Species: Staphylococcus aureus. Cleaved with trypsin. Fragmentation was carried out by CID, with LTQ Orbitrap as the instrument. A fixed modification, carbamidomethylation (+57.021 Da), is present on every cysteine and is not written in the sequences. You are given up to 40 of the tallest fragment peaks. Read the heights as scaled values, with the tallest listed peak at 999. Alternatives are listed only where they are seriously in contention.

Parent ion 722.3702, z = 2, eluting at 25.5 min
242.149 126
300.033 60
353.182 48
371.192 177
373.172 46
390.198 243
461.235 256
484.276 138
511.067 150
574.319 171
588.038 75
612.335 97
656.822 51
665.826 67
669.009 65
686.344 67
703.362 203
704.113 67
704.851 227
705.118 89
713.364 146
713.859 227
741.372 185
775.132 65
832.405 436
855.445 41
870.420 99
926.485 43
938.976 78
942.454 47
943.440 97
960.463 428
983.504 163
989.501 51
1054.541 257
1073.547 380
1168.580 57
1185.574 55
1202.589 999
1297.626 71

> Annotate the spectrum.
242.149: b2; 353.182: b3-H2O; 371.192: b3; 373.172: y3-NH3; 390.198: y3; 461.235: y4; 484.276: b4; 574.319: y5; 612.335: b5; 656.822: y11-H2O²⁺; 665.826: y11²⁺; 703.362: y6; 713.364: precursor-H2O²⁺; 713.859: precursor-NH3²⁺; 741.372: b6; 832.405: y7; 870.420: b7; 942.454: y8-H2O; 943.440: y8-NH3; 960.463: y8; 983.504: b8; 1054.541: b9; 1073.547: y9; 1168.580: b10; 1202.589: y10; 1297.626: b11

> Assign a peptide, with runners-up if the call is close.
LQELQEELANEK
Probability: 0.99

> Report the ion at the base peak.
m/z 1202.589 is y10: the last 10 residues (ELQEELANEK), charge 1+.

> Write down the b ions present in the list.
b2, b3, b4, b5, b6, b7, b8, b9, b10 and b11.

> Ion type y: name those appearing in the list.
y3, y4, y5, y6, y7, y8, y9, y10 and y11.

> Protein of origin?
Chaperone protein ClpB (clpB, Q99VB5), residues 440 to 451.